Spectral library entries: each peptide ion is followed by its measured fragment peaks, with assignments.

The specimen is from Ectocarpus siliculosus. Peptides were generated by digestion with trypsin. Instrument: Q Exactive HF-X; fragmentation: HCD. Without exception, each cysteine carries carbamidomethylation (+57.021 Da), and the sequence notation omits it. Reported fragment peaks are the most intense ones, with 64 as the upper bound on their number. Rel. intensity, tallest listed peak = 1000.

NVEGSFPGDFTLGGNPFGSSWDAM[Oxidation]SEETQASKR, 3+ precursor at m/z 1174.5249
256.0940 / 58, 270.1085 / 68 int PGD, 316.1657 / 56, 343.1613 / 193 b3, 390.2453 / 76 y3, 393.1351 / 71, 400.1807 / 72 b4, 403.1609 / 56, 417.1760 / 54 int FPGD, 445.2089 / 54
461.2839 / 71 y4, 469.2044 / 161 b5-H2O, 470.1967 / 64, 487.2156 / 114 b5, 502.2299 / 53, 571.2513 / 56, 588.2769 / 89, 599.2457 / 86, 606.2896 / 66 a6, 616.2720 / 179 b6-H2O
617.2657 / 94, 634.2847 / 72 b6, 690.3914 / 91 y6, 753.3906 / 56, 819.4391 / 81 y7, 859.3943 / 130, 893.3882 / 56 y16^2, 963.4324 / 119, 983.4476 / 64 y18-CH4SO^2, 996.5162 / 70
1015.4512 / 234 y18^2, 1035.5112 / 110 y9, 1097.4998 / 55 y21-CH4SO^2, 1100.9827 / 62 y20^2, 1129.4995 / 196 y21^2, 1143.5649 / 53, 1182.5460 / 67 y10, 1186.0397 / 100 y22^2, 1189.5798 / 89 y11-CH4SO, 1236.5615 / 122 y23^2
1253.5797 / 174 y11, 1310.0924 / 131 y24^2, 1345.6420 / 86, 1368.6063 / 105 y12, 1396.1521 / 74, 1396.6190 / 115, 1404.1438 / 67, 1412.6503 / 364 y27-CH4SO^2, 1435.6459 / 104 y27-H2O^2, 1444.6498 / 1000 y27^2
1486.6793 / 85, 1492.6909 / 68, 1518.1852 / 117 y28^2, 1558.2098 / 55 y30-CH4SO^2, 1590.2059 / 137 y30^2, 1635.7134 / 82, 1641.7191 / 61 y14, 1654.7239 / 117 y31^2, 1785.7811 / 87 y16, 1884.8508 / 74
1965.8873 / 61 y18-CH4SO, 2029.8986 / 160 y18, 2258.0330 / 67, 2258.9761 / 62
Estimated confidence: very high, 99%